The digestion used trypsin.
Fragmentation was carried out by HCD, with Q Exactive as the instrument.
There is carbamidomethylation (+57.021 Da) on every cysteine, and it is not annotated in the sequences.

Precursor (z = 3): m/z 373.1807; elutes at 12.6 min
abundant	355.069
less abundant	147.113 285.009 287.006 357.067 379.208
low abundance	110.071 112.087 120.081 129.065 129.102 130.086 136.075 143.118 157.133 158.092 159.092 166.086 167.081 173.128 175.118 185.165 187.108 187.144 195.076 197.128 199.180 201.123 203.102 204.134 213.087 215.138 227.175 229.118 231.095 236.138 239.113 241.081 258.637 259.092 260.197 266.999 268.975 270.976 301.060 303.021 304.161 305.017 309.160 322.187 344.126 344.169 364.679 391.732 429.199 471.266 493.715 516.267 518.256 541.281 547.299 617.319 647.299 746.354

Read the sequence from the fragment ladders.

The 3+ precursor ion, m/z 373.1807, has neutral mass 1116.520 Da.

y series, C-terminal residue first, counted from water plus a proton (19.018):
y1 175.118: +156.100 = R
y2 322.187: +147.069 = F
y3 379.208: +57.021 = G
y4 516.267: +137.059 = H
y5 617.319: +101.052 = T
y6 746.354: +129.035 = E
MH+ - last y ion: 371.17 = a stretch of undetermined residues

Partial sequence: <gap 371.17>ETHGFR.

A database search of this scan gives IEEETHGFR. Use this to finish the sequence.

IEE accounts for the 371.17 gap (calc. 371.169).
Total: 1116.520 Da calculated, 1116.520 Da from the precursor.

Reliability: 99%
Annotated peaks: 175.118 -> y1 | 322.187 -> y2 | 379.208 -> y3 | 516.267 -> y4 | 258.637 -> y4++ | 617.319 -> y5 | 309.160 -> y5++ | 746.354 -> y6 | 158.092 -> y1-NH3 | 364.679 -> y6-H2O++ | 429.199 -> y7-H2O++ | 493.715 -> y8-H2O++ | 215.138 -> a2 | 110.071 -> imm(H) | 112.087 -> imm(R-NH3) | 120.081 -> imm(F)